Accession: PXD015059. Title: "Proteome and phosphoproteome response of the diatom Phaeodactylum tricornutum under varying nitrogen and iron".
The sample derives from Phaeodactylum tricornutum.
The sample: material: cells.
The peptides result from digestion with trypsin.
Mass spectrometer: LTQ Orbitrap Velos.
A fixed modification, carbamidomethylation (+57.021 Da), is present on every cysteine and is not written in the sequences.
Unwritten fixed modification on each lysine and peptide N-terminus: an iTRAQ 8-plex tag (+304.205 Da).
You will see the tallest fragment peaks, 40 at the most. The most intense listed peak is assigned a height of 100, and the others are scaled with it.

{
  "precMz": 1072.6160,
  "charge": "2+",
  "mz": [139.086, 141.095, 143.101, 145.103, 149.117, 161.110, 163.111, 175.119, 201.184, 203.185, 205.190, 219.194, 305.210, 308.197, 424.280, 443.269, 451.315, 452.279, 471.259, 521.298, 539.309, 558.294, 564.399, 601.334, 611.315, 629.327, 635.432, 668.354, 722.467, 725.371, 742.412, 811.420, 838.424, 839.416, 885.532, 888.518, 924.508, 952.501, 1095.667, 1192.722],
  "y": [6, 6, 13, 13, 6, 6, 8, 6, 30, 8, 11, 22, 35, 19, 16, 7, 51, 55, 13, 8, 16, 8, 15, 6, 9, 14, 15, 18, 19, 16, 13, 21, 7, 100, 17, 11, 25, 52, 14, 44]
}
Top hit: FSEGNLPPIYSAIK
Confidence: 0.99
Precursor mass error: +1.7 ppm; Protein match: ATP synthase subunit beta, chloroplastic (atpB, A0T0D2); Species: Phaeodactylum tricornutum; Measured neutral mass: 2143.217 Da; Stretches of unproven order: P8-I9
Marked peaks:
* 305.210 = whole tag
* 308.197 = int LPP
* 424.280 = a1
* 451.315 = y1
* 452.279 = b1
* 471.259 = int PPIY
* 521.298 = b2-H2O
* 539.309 = b2
* 564.399 = y2
* 629.327 = int PPIYSA
* 635.432 = y3
* 668.354 = b3
* 722.467 = y4
* 725.371 = b4
* 811.420 = a5
* 839.416 = b5
* 885.532 = y5
* 924.508 = a6
* 952.501 = b6
* 1095.667 = y7
* 1192.722 = y8